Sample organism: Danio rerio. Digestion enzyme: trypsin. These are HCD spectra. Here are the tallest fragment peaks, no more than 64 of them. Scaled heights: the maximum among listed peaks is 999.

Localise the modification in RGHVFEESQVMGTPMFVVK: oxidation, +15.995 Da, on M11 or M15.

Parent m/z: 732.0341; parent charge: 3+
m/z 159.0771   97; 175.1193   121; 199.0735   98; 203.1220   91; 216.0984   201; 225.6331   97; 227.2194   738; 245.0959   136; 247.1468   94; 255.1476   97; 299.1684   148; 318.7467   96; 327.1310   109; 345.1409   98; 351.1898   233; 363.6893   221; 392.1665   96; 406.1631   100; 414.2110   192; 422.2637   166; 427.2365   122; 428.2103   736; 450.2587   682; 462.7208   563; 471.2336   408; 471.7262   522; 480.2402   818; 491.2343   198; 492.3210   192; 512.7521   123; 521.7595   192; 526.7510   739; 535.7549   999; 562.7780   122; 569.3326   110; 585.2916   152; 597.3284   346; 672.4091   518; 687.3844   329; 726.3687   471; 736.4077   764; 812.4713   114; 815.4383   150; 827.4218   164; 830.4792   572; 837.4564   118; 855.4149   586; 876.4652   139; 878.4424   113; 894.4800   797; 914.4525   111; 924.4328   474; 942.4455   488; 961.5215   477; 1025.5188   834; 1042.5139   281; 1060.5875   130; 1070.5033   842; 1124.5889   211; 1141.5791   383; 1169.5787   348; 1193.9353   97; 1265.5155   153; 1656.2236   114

It is on M15, making the peptide RGHVFEESQVMGTPM(ox)FVVK. Evidence: y6 at 736.4077, y7 at 837.4564 and y8 at 894.4800. Fits M15. Does not fit M11.

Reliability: high, 99%
Annotated peaks: [(159.0771, "int GT"), (216.0984, "int SQ"), (225.6331, "b4++"), (245.0959, "int PM(ox)"), (247.1468, "int VF"), (299.1684, "b5++"), (327.1310, "int ESQ-H2O"), (345.1409, "int ESQ"), (351.1898, "b3"), (363.6893, "b6++"), (392.1665, "int PM(ox)F"), (406.1631, "int FEE"), (422.2637, "a4"), (428.2103, "b7++"), (450.2587, "b4"), (462.7208, "b8-H2O++"), (471.7262, "b8++"), (491.2343, "int PM(ox)FV"), (492.3210, "y4"), (526.7510, "b9-H2O++"), (535.7549, "b9++"), (569.3326, "a5"), (585.2916, "b10++"), (597.3284, "b5"), (672.4091, "y6-CH4SO"), (726.3687, "b6"), (736.4077, "y6"), (827.4218, "a7"), (830.4792, "y8-CH4SO"), (837.4564, "y7"), (855.4149, "b7"), (876.4652, "y8-H2O"), (894.4800, "y8"), (914.4525, "a8"), (924.4328, "b8-H2O"), (942.4455, "b8"), (961.5215, "y9-CH4SO"), (1025.5188, "y9"), (1042.5139, "a9"), (1060.5875, "y10-CH4SO"), (1070.5033, "b9"), (1124.5889, "y10"), (1141.5791, "a10"), (1169.5787, "b10")]